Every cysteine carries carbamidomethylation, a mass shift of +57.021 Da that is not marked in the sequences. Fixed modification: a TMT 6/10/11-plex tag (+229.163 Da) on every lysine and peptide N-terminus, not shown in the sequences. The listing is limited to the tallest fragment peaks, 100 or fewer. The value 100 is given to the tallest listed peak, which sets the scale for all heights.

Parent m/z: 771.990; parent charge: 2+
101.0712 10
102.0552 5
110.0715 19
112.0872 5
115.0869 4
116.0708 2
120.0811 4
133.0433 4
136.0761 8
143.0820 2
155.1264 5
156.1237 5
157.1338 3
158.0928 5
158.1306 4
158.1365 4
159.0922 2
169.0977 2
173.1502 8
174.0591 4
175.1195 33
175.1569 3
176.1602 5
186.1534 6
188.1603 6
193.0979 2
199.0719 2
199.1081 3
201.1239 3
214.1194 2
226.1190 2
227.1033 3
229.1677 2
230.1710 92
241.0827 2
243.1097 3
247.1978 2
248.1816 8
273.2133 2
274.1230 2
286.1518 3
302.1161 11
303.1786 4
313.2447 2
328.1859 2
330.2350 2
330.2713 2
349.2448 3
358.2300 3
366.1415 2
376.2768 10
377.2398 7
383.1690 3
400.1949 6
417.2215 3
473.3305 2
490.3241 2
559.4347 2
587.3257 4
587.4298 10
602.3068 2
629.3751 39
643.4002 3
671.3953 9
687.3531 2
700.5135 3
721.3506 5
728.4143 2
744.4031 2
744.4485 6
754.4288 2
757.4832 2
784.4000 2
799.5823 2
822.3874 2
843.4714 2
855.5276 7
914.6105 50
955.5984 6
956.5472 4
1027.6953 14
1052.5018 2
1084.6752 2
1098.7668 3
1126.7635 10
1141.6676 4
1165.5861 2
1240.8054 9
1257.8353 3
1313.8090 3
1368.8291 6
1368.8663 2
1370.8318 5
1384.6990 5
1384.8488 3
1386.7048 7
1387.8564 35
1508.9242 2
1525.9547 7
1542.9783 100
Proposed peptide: KLVDLVNQR
Probability correct: 99%
Monoisotopic mass: 1541.9659 Da
Explained intensity: 56%
Bond coverage: 8 of 8
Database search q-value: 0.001
Source protein: [F-actin]-monooxygenase MICAL1 (MICAL1, Q8TDZ2)
Precursor neutral mass: 1541.965 Da
Peaks accounted for: 101.0712: imm Q; 112.0872: imm R-NH3; 158.0928: y1-NH3; 175.1195: y1; 230.1710: tag ion; 286.1518: y2-NH3; 303.1786: y2; 328.1859: int(LVD); 400.1949: y3-NH3; 417.2215: y3; 559.4347: a1; 587.4298: b1; 629.3751: y5; 700.5135: b2; 744.4031: y6; 799.5823: b3; 843.4714: y7; 914.6105: b4; 956.5472: y8; 1027.6953: b5; 1098.7668: a6; 1126.7635: b6; 1240.8054: b7; 1368.8663: b8; 1542.9783: precursor

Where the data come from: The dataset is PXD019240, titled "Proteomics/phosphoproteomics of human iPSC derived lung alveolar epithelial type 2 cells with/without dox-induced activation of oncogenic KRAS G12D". Sampled organism(s): Homo sapiens. Sample details: strain: iPSC line with NKX2-1 GFP and SFTPC tdTomato reporters; material: iPSC-derived alveolar epithelial type 2 cells; genotype: doxycycline-inducible KRAS G12D in AAVS1; extract: whole proteome; tmt mix: doxycycline vs vehicle. The protease used was trypsin. Instrument for these spectra: Q Exactive HF-X. Where isotope peaks gave a fragment's charge, it was converted to its singly charged m/z.